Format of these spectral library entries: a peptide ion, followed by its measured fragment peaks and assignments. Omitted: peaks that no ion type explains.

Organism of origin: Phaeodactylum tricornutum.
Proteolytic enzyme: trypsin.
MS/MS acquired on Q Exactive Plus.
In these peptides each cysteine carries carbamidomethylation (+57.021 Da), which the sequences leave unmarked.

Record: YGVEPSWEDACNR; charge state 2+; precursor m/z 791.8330
129.102 = 39 (internal-GV-CO)
136.075 = 33 (imm(Y))
157.097 = 15 (internal-GV)
158.092 = 2 (y1-NH3)
159.091 = 12 (imm(W))
175.119 = 20 (y1)
185.091 = 9 (internal-PS)
193.097 = 8 (a2)
201.123 = 8 (internal-VE-CO)
221.091 = 48 (b2)
229.118 = 5 (internal-VE)
289.163 = 4 (y2)
292.165 = 2 (a3)
320.159 = 27 (b3)
421.210 = 6 (a4)
449.199 = 16 (b4)
520.227 = 31 (y4)
567.735 = 17 (y9 2+)
635.252 = 19 (y5)
764.294 = 21 (y6)
950.375 = 18 (y7)
1037.405 = 19 (y8)
1116.460 = 7 (b10-H2O)
1134.461 = 100 (b10)
1245.499 = 6 (y10-H2O)
1263.501 = 11 (y10)
Probability: 0.99